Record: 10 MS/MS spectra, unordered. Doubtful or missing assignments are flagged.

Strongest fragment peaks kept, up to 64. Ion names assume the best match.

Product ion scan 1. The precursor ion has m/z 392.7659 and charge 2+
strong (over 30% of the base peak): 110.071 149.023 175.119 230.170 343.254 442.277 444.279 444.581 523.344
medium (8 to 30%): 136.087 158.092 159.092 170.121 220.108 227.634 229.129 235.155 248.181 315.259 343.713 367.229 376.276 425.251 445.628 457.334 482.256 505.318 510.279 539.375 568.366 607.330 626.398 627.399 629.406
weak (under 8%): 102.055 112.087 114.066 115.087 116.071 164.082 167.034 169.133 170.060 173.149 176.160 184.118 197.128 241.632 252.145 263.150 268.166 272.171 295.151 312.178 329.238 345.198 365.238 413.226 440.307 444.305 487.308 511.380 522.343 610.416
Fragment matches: nothing assigned
Possible identities: unknown
Measured neutral mass: 783.517 Da

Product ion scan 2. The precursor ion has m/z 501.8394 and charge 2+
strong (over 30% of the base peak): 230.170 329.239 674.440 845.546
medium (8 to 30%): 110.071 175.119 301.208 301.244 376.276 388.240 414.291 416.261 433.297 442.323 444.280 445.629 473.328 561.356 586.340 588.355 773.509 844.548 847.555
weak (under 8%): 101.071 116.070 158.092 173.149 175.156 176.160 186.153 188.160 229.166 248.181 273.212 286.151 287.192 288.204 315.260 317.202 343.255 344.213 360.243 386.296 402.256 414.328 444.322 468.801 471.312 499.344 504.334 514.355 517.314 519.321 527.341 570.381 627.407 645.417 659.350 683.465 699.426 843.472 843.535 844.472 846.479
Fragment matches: nothing assigned
Possible identities: no peptide assigned
Measured neutral mass: 1001.664 Da

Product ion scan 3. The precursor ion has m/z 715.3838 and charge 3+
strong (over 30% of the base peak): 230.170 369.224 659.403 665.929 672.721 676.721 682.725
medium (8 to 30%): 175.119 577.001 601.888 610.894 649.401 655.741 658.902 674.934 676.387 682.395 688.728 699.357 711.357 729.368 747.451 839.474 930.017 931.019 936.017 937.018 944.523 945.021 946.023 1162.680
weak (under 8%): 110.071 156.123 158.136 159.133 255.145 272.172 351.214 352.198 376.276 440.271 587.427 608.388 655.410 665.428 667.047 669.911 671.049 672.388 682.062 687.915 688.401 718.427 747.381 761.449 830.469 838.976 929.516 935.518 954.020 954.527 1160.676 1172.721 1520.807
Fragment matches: nothing assigned
Possible identities: no confident match
Measured neutral mass: 2143.130 Da

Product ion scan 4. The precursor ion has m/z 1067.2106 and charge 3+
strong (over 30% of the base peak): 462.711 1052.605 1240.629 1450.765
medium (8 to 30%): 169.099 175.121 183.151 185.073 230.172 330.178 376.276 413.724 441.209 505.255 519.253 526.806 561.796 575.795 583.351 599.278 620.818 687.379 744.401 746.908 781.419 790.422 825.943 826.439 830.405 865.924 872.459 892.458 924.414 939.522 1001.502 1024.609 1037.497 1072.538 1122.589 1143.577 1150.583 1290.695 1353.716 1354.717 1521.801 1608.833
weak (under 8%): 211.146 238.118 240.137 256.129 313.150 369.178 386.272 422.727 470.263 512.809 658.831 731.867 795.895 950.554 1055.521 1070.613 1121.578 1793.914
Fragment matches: nothing assigned
Possible identities: unknown
Measured neutral mass: 3198.610 Da

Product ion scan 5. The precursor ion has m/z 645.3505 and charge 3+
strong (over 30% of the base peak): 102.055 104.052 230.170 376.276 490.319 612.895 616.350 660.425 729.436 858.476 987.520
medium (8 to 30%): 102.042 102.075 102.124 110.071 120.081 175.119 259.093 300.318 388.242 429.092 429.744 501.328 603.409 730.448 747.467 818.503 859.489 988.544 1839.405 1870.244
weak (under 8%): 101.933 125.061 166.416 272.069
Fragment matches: nothing assigned
Possible identities: not identified
Measured neutral mass: 1933.030 Da

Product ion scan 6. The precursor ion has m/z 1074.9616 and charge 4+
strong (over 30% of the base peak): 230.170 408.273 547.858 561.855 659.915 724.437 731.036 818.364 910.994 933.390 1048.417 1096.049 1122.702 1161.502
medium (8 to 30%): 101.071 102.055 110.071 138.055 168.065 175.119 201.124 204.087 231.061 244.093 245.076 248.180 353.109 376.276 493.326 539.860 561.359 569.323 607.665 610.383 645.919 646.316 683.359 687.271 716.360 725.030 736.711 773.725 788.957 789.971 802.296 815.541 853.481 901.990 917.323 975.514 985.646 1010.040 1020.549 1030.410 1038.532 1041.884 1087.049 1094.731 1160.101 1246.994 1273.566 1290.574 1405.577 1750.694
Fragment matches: nothing assigned
Possible identities: unassigned
Measured neutral mass: 4295.817 Da

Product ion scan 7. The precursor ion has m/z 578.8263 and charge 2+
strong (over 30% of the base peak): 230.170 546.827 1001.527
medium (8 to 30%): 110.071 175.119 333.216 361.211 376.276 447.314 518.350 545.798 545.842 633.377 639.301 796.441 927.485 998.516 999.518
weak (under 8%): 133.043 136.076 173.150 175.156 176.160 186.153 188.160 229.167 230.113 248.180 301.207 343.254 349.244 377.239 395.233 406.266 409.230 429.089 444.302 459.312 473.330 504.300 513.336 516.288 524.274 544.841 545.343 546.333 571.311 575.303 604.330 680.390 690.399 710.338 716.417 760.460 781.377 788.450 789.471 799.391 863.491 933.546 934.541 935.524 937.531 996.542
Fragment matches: nothing assigned
Possible identities: unidentified
Measured neutral mass: 1155.638 Da

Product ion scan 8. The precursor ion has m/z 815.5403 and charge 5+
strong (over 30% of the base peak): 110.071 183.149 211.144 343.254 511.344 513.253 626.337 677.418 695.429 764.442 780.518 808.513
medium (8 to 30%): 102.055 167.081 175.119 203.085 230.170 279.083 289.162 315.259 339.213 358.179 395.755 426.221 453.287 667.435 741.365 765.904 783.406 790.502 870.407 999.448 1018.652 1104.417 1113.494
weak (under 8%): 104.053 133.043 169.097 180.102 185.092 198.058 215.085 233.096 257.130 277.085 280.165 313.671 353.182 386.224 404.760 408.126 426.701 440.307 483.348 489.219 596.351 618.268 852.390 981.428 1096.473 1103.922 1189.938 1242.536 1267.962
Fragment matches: nothing assigned
Possible identities: not identified
Measured neutral mass: 4072.665 Da

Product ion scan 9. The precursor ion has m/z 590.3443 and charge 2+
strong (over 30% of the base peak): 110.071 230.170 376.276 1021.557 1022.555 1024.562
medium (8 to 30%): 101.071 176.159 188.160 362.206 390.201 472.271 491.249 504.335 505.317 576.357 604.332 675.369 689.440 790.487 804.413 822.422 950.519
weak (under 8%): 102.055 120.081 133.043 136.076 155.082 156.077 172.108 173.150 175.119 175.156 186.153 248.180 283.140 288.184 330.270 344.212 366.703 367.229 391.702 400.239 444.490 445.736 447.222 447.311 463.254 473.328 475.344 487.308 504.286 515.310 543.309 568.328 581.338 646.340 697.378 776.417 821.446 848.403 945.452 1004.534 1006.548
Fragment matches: nothing assigned
Possible identities: no peptide assigned
Measured neutral mass: 1178.674 Da

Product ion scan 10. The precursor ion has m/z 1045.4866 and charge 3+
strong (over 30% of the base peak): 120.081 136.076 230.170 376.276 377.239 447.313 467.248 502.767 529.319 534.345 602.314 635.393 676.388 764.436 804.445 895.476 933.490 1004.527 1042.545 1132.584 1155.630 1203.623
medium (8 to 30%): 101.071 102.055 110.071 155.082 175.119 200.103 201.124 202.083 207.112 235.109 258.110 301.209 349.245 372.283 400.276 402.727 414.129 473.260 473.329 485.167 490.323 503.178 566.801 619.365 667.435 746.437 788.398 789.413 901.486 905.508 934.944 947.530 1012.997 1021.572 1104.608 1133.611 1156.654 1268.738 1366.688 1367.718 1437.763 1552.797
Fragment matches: nothing assigned
Possible identities: none found
Measured neutral mass: 3133.438 Da

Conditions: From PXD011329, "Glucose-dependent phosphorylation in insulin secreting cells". Sample species: Rattus norvegicus. The protein sample was treated with trypsin for digestion. Acquired on LTQ Orbitrap Elite.